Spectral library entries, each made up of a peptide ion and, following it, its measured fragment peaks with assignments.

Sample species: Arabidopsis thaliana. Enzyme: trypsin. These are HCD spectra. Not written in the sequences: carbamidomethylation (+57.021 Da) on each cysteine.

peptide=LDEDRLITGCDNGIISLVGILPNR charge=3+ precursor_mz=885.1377
175.119 (I=2) = y1
178.224 (I=100)
178.242 (I=4)
191.686 (I=1)
201.144 (I=1)
212.375 (I=2)
302.173 (I=1)
369.188 (I=4) = y3-NH3
386.214 (I=8) = y3
406.572 (I=2)
482.271 (I=2) = y4-NH3
499.300 (I=7) = y4
605.194 (I=2)
612.383 (I=3) = y5
669.406 (I=25) = y6
673.263 (I=2)
673.801 (I=2)
674.287 (I=2)
721.324 (I=2) = b13-H2O^2
721.829 (I=3) = b13-H2O^2 13C
730.327 (I=10) = b13^2
742.373 (I=4) = b6
764.360 (I=3)
764.852 (I=2)
768.474 (I=16) = y7
772.873 (I=2)
827.464 (I=2) = a7
855.457 (I=10) = b7
881.555 (I=7) = y8
956.504 (I=5) = b8
968.587 (I=17) = y9
1013.528 (I=2) = b9
1081.669 (I=19) = y10
1088.328 (I=2)
1173.564 (I=3) = b10
1252.763 (I=2)
1288.575 (I=4) = b11
1290.599 (I=2)
1402.626 (I=2) = b12
1403.650 (I=2)
1404.578 (I=2)
1431.662 (I=2) = a13
1442.634 (I=2) = b13-NH3
1459.645 (I=9) = b13
1544.714 (I=3)
1572.729 (I=5) = b14
Conf.: 99%

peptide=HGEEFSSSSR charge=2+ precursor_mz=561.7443
110.063 (I=1)
110.071 (I=32) = immonium H
121.972 (I=2)
129.102 (I=7)
136.246 (I=1)
144.860 (I=1)
147.112 (I=4)
159.077 (I=2)
167.093 (I=3) = a2
175.119 (I=5) = y1
178.220 (I=100)
178.240 (I=30)
178.251 (I=6)
189.087 (I=5)
195.087 (I=9) = b2
217.081 (I=7)
226.118 (I=2)
230.060 (I=2)
231.006 (I=2)
244.129 (I=4)
246.177 (I=2)
275.129 (I=2)
306.118 (I=4) = b3-H2O
325.188 (I=4)
342.190 (I=3)
343.198 (I=3)
497.279 (I=3)
523.250 (I=2) = y5
530.247 (I=2)
552.736 (I=5) = prec-H2O^2
594.326 (I=4)
595.543 (I=3)
652.291 (I=4)
670.312 (I=6) = y6
683.370 (I=3)
780.423 (I=9)
799.360 (I=6) = y7
928.399 (I=9) = y8
967.400 (I=3)
985.420 (I=31) = y9
Conf.: 99%

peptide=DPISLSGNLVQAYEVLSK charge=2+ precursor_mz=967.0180
178.202 (I=4)
178.214 (I=49)
178.234 (I=100)
183.114 (I=2)
183.149 (I=6)
185.092 (I=7) = a2
185.163 (I=2)
196.059 (I=2)
199.180 (I=3)
201.123 (I=4)
211.144 (I=3)
213.086 (I=8) = b2
234.144 (I=5) = y2
275.544 (I=2)
280.165 (I=4)
282.109 (I=3)
298.175 (I=4) = a3
308.161 (I=4) = b3-H2O
326.171 (I=7) = b3
347.228 (I=3) = y3
395.193 (I=19) = b4-H2O
400.161 (I=3)
413.203 (I=10) = b4
441.230 (I=2)
446.298 (I=3) = y4
508.277 (I=6) = b5-H2O
575.340 (I=3) = y5
577.967 (I=2)
584.252 (I=6)
653.355 (I=4)
697.337 (I=3)
738.401 (I=6) = y6
809.449 (I=5) = y7
829.385 (I=6)
852.469 (I=3) = y16-NH3^2
920.472 (I=3) = y8-NH3
937.500 (I=7) = y8
1036.566 (I=7) = y9
1150.676 (I=3)
1320.697 (I=5)
1321.717 (I=4)
1407.748 (I=8) = y13
1520.806 (I=4)
1607.872 (I=4) = y15
1608.876 (I=5) = y15 13C
Conf.: 99%

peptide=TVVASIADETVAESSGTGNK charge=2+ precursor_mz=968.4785
171.112 (I=6) = internal VA
173.128 (I=29) = a2
175.119 (I=6)
178.215 (I=53)
178.235 (I=100)
199.106 (I=5)
201.123 (I=51) = b2
210.236 (I=5)
229.117 (I=6)
230.076 (I=6)
240.133 (I=9) = internal VAS-H2O
254.148 (I=6) = internal ASI-H2O
258.145 (I=6) = internal VAS
272.161 (I=6) = internal ASI
280.112 (I=9)
298.142 (I=7)
300.191 (I=27) = b3
318.176 (I=7) = y3
353.218 (I=8) = b4-H2O
371.230 (I=10) = b4
383.229 (I=6)
389.148 (I=8)
419.228 (I=7) = y4
440.248 (I=13) = b5-H2O
458.265 (I=5) = b5
476.247 (I=12) = y5
480.246 (I=6)
498.219 (I=6)
516.235 (I=6)
553.344 (I=7)
563.277 (I=17) = y6
650.312 (I=35) = y7
660.306 (I=7)
779.357 (I=21) = y8
850.391 (I=44) = y9
863.503 (I=7)
881.437 (I=14)
949.458 (I=19) = y10
996.455 (I=13)
997.482 (I=7)
1050.506 (I=29) = y11
1067.498 (I=15)
1136.560 (I=6)
1152.029 (I=6)
1179.553 (I=23) = y12
1214.532 (I=8)
1215.566 (I=7)
1294.576 (I=28) = y13
1304.629 (I=8)
1348.602 (I=7) = y14-NH3
1365.610 (I=55) = y14
1478.700 (I=11) = y15
1479.664 (I=9)
1565.702 (I=20)
1566.737 (I=16)
1636.732 (I=14)
1877.798 (I=7)
Conf.: 99%